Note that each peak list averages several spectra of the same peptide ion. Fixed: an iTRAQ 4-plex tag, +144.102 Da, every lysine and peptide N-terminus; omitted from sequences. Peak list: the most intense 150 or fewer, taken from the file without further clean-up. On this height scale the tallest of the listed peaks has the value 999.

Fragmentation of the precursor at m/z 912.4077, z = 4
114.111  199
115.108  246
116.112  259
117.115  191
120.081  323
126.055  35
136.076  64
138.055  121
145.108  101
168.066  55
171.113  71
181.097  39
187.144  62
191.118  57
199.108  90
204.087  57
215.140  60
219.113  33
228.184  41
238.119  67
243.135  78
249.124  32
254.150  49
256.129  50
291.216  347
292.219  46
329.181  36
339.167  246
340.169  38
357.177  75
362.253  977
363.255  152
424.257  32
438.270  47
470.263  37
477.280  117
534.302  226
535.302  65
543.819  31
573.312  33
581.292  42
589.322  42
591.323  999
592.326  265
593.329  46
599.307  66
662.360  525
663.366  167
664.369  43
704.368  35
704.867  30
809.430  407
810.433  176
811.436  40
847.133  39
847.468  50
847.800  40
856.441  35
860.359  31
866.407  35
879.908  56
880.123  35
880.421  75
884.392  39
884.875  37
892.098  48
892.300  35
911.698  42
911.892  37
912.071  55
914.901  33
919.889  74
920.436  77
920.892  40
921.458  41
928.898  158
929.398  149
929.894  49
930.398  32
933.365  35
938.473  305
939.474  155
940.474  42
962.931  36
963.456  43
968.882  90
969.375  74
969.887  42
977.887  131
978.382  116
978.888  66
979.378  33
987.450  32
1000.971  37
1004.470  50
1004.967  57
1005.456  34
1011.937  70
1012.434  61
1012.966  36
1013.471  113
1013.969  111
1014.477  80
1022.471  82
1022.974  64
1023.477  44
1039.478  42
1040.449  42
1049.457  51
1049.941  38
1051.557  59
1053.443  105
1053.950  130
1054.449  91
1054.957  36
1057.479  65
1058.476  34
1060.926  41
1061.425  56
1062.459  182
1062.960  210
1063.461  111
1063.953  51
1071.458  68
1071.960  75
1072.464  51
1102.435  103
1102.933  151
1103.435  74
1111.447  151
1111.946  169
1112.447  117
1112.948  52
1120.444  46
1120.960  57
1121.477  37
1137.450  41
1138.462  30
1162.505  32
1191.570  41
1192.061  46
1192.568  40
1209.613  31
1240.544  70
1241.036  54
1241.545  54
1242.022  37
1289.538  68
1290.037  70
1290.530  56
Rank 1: HRS[Phospho]NSFSDEREFS[Phospho]APSTPTGTLEFAGGDAK
Match confidence: low, 55%
Close rivals: HRSNS[Phospho]FSDEREFS[Phospho]APSTPTGTLEFAGGDAK (very low, 20%); HRSNSFS[Phospho]DEREFS[Phospho]APSTPTGTLEFAGGDAK (very low, 15%)
The site of the modification is ambiguous.
Peak labels under the best match: 291.216 = y1 | 362.253 = y2 | 477.280 = y3 | 534.302 = y4 | 591.323 = y5 | 662.360 = y6 | 809.430 = y7 | 938.473 = y8 | 1051.557 = y9 | 704.368 = y13 2+ | 1039.478 = y19 2+ | 438.270 = b2 | 1040.449 = b7 | 977.887 = b14 2+ | 1120.444 = b17 2+ | 573.312 = y5-H2O | 254.150 = b3-H3PO4 2+ | 933.365 = b13-H2O 2+ | 928.898 = b14-H3PO4 2+ | 968.882 = b14-H2O 2+ | 1060.926 = b16-H2O 2+ | 1071.458 = b17-H3PO4 2+ | 1111.447 = b17-H2O 2+ | 1289.538 = b21-H2O 2+ | 171.113 = int TP-CO | 181.097 = int TP-H2O | 187.144 = int TL-CO | 191.118 = int FA-CO | 199.108 = int TP | 215.140 = int TL | 219.113 = int FA | 238.119 = int APS-H2O | 243.135 = int LE | 256.129 = int APS | 357.177 = int APST | 470.263 = int PTGTL | 599.307 = int PTGTLE | 120.081 = imm(F) | 145.108 = tag ion | 114.111 = reporter | 115.108 = reporter | 116.112 = reporter | 117.115 = reporter | 292.219 = y1 isotope | 363.255 = y2 isotope | 535.302 = y4 isotope | 592.326 = y5 isotope | 593.329 = y5 2nd isotope | 663.366 = y6 isotope | 664.369 = y6 2nd isotope | 704.867 = y13 2+ isotope | 810.433 = y7 isotope | 811.436 = y7 2nd isotope | 929.398 = b14-H3PO4 2+ isotope | 929.894 = b14-H3PO4 2+ 2nd isotope | 930.398 = b14-H3PO4 2+ 3rd isotope | 939.474 = y8 isotope | 940.474 = y8 2nd isotope | 969.375 = b14-H2O 2+ isotope | 969.887 = b14-H2O 2+ 2nd isotope | 978.382 = b14 2+ isotope | 978.888 = b14 2+ 2nd isotope | 979.378 = b14 2+ 3rd isotope | 1061.425 = b16-H2O 2+ isotope | 1071.960 = b17-H3PO4 2+ isotope | 1072.464 = b17-H3PO4 2+ 2nd isotope | 1111.946 = b17-H2O 2+ isotope | 1112.447 = b17-H2O 2+ 2nd isotope | 1112.948 = b17-H2O 2+ 3rd isotope | 1120.960 = b17 2+ isotope | 1121.477 = b17 2+ 2nd isotope | 1290.037 = b21-H2O 2+ isotope | 1290.530 = b21-H2O 2+ 2nd isotope

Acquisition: The sample comes from Mus musculus. For these spectra the fragmentation method was HCD.